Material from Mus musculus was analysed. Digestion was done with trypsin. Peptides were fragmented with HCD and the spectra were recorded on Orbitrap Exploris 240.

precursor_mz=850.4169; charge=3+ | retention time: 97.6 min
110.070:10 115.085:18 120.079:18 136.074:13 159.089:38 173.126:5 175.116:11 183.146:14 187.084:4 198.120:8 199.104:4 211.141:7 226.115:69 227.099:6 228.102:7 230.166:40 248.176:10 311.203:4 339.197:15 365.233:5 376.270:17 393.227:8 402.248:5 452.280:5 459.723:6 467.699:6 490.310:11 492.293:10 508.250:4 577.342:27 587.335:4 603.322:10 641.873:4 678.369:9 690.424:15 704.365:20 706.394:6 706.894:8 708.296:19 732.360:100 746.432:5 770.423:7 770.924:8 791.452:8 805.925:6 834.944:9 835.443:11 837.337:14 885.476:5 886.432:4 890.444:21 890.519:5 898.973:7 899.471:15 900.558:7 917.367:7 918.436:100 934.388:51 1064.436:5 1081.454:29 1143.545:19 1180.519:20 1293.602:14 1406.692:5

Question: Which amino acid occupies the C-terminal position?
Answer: Arginine (R).

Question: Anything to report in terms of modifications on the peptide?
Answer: Yes, the peptide carries a TMT 6/10/11-plex tag on the N-terminus and carbamidomethylation on C18.

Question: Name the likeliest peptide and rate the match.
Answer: [TMT6plex]-ATSGGEWPQILVFPEGTC[Carbamidomethyl]TNR
Estimated probability: 99%

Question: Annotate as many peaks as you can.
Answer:
m/z 120.079: imm. F
m/z 159.089: imm. W
m/z 175.116: y1
m/z 198.120: internal PQ-CO
m/z 199.104: internal PE-CO
m/z 226.115: internal PQ
m/z 227.099: internal PE
m/z 230.166: tag ion
m/z 339.197: internal PQI
m/z 402.248: b2
m/z 452.280: internal PQIL
m/z 467.699: y8++
m/z 603.322: b5
m/z 704.365: a6
m/z 708.296: y6
m/z 732.360: b6
m/z 837.337: y7
m/z 890.444: a7
m/z 917.367: y8-NH3
m/z 918.436: b7
m/z 934.388: y8
m/z 1064.436: y9-NH3
m/z 1081.454: y9
m/z 1143.545: b9
m/z 1180.519: y10
m/z 1293.602: y11
m/z 1406.692: y12

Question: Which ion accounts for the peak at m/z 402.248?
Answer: m/z 402.248: b2, the first 2 residues (AT), charge 1+.

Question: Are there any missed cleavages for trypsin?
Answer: It has none.